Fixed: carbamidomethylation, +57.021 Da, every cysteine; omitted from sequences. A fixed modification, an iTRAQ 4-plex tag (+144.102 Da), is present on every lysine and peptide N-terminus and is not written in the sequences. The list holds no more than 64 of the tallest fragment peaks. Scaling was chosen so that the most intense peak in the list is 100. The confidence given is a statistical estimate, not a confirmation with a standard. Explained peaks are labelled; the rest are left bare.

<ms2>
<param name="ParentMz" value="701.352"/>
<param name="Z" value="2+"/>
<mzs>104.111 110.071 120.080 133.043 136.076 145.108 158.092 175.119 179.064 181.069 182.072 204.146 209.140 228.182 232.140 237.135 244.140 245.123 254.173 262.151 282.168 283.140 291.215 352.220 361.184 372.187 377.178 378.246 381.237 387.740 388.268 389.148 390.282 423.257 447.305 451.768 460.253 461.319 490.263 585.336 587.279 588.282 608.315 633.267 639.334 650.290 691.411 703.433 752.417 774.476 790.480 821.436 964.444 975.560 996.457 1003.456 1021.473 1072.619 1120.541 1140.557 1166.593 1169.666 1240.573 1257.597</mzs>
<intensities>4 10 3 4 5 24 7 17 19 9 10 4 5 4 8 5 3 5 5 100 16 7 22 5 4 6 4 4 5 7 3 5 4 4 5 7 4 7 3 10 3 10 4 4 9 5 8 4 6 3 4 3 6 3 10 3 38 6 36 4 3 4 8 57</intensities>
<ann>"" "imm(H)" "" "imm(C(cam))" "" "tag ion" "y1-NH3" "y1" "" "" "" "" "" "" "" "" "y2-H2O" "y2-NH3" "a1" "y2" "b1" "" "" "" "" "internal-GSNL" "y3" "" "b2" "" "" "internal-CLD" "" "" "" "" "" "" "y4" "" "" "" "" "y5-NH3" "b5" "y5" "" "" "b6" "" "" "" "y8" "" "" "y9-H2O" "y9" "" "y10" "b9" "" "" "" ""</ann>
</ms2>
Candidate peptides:
1. HVGSNLCLDSR - high, 99%
PTMs: only the fixed ones; Formula: C54[13C]3H96N19[15N]O19S; Monoisotopic mass: 1400.6952 Da; Explained intensity: 52%; Cleavages seen: 9 of 10; Source protein: Polypeptide N-acetylgalactosaminyltransferase 2 (Galnt2, Q6PB93); Order taken from the database: S4-N5

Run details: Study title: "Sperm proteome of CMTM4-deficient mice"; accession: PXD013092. Source species: Mus musculus. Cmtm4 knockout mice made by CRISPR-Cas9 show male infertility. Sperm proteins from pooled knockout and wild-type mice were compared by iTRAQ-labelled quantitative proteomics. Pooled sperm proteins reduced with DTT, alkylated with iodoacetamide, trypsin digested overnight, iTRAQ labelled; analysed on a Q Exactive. Sample conditions: material: sperm; itraq mix: Cmtm4 knockout and wild type. The peptides come from proteins digested with trypsin. What were the spectra measured on? Q Exactive.